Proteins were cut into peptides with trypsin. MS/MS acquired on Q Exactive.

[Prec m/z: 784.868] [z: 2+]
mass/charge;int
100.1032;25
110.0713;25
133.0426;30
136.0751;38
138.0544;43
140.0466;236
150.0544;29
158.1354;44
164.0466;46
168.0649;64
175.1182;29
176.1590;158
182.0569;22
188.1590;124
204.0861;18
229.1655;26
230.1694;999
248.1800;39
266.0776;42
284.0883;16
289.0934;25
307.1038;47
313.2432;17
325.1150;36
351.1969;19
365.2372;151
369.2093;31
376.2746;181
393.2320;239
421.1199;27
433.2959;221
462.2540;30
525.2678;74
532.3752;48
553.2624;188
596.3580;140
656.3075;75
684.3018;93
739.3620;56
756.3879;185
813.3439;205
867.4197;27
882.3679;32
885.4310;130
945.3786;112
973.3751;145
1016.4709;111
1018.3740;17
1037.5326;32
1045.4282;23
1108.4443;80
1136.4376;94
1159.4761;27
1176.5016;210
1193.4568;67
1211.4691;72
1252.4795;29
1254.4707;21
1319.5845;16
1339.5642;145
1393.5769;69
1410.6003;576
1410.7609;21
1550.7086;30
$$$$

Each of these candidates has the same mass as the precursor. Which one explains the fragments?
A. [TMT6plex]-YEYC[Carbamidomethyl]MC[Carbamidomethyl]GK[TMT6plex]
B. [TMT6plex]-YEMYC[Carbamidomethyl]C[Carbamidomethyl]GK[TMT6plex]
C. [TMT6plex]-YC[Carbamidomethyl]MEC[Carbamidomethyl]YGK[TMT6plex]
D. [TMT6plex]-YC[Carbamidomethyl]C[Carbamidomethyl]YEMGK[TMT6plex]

Candidate C: [TMT6plex]-YC[Carbamidomethyl]MEC[Carbamidomethyl]YGK[TMT6plex]. The b and y ion matches total 6 for A, 6 for B, 14 for C and 8 for D.

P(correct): 0.99
Fragment matches: 133.04 immonium C(cam), 136.08 immonium Y, 230.17 cleaved tag, 365.24 a1+, 376.27 y1+, 393.23 b1+, 421.12 int(C[Carbamidomethyl]ME), 433.30 y2+, 525.27 a2+, 553.26 b2+, 596.36 y3+, 656.31 a3+, 684.30 b3+, 739.36 y4-NH3+, 756.39 y4+, 813.34 b4+, 867.42 y5-H2O+, 885.43 y5+, 945.38 a5+, 973.38 b5+, 1016.47 y6+, 1108.44 a6+, 1136.44 b6+, 1159.48 y7-NH3+, 1176.50 y7+, 1193.46 b7+